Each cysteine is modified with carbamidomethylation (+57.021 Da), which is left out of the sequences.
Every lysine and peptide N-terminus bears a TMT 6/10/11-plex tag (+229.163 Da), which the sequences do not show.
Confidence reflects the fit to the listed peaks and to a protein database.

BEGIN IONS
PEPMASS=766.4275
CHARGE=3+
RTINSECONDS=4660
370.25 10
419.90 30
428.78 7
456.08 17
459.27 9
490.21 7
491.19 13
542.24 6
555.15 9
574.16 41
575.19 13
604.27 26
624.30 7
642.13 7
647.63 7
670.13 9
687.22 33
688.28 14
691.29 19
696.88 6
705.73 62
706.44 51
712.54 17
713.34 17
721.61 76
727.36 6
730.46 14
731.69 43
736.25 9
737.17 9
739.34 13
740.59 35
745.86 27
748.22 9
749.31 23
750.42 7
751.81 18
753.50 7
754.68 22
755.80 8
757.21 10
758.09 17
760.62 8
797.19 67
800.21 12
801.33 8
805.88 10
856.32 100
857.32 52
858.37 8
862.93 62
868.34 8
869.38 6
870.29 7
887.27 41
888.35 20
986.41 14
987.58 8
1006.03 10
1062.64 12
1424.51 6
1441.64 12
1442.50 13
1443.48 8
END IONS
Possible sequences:
* QALQSVPETQVSILDNGLR | 99%
Modifications: only the fixed ones
Elemental formula: C96[13C]4H170N27[15N]O33
Precursor mass error: +0.7 ppm
Explained intensity: 61%
Cleavages seen: 10 of 18
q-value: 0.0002
Organism: Mus musculus
Observed mass: 2296.261 Da
Cleavage: one end was not made by the enzyme
Ion assignments:
428.78 b6^2
459.27 y4
542.24 b3
574.16 y5
575.19 y5 M+1
670.13 b4 or y6-NH3
687.22 y6
688.28 y6 M+1
696.88 b11-H2O^2
705.73 b11^2
721.61 y13^2
739.34 b5-H2O
740.59 b12-H2O^2
749.31 b12^2
757.21 b5
760.62 parent-H2O^3
797.19 b13-H2O^2
800.21 y7
801.33 y7 M+1
856.32 b6
857.32 b6 M+1
862.93 b14^2
870.29 y8-NH3
887.27 y8
888.35 y8 M+1
986.41 y9
987.58 y9 M+1
1006.03 b17^2
1424.51 y13-NH3
1441.64 y13

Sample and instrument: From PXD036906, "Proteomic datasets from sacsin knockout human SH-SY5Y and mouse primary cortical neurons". Source organism: Mus musculus. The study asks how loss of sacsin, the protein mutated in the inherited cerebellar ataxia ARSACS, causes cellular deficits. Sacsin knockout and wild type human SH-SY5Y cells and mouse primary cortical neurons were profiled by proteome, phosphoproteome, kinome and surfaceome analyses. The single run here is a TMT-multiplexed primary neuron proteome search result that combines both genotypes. Protease for the digest: trypsin. Fragmentation was done with CID. The fragment scans are low resolution (about ±0.5 m/z).